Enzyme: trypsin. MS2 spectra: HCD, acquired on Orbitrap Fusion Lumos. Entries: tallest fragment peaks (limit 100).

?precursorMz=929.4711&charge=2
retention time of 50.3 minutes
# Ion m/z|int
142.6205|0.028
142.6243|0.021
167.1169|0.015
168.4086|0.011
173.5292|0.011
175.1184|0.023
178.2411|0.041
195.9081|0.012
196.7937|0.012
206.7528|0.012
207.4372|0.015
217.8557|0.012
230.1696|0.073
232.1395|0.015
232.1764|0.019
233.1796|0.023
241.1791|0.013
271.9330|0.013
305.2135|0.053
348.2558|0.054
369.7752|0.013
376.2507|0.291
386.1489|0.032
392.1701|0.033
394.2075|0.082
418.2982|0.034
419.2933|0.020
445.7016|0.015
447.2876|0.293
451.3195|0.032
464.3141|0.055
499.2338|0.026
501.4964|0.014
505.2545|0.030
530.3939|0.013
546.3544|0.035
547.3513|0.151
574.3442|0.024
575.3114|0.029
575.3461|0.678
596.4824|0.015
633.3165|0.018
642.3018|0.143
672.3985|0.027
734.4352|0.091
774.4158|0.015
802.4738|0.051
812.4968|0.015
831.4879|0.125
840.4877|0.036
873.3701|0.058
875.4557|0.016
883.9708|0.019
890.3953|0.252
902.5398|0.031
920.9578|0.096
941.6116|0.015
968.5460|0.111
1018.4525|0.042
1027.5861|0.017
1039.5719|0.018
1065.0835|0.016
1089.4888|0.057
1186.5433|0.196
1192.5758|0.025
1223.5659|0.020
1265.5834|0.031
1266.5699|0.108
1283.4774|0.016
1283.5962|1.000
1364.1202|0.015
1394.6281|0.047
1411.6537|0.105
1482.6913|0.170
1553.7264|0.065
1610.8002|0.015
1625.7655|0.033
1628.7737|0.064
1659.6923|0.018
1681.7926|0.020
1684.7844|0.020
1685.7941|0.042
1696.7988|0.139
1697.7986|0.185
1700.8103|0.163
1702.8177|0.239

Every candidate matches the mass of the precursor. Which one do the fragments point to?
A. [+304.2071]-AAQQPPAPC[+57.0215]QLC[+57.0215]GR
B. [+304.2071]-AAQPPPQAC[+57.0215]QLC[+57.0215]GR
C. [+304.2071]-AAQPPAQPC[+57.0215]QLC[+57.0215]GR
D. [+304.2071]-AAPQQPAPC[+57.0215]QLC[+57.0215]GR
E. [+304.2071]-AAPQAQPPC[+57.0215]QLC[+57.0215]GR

Candidate C, [+304.2071]-AAQPPAQPC[+57.0215]QLC[+57.0215]GR. Matched b and y fragment ions: 15 for A, 15 for B, 20 for C, 14 for D and 14 for E.

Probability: 99%
Labelled peaks: 175.12 (y1 +R), 232.14 (y2 +G), 392.17 (y3 +C[+57.0215]), 505.25 (y4 +L), 633.32 (y5 +Q), 890.40 (y7 +PC[+57.0215]), 445.70 (y7++), 1018.45 (y8 +Q), 1089.49 (y9 +A), 1186.54 (y10 +P), 1283.60 (y11 +P), 642.30 (y11++), 1411.65 (y12 +Q), 1482.69 (y13 +A), 376.25 (b1 +[+304.2071]-A), 447.29 (b2 +A), 575.35 (b3 +Q), 672.40 (b4 +P), 840.49 (b6 +PA), 968.55 (b7 +Q), 873.37 (y7-NH3), 1266.57 (y11-NH3), 1394.63 (y12-NH3), 348.26 (a1), 419.29 (a2), 547.35 (a3), 812.50 (a6), 920.96 (prec-NH3++), 386.15 (int QPC[+57.0215]), 394.21 (int AQPP), 499.23 (int PC[+57.0215]QL), 305.21 (cleaved tag)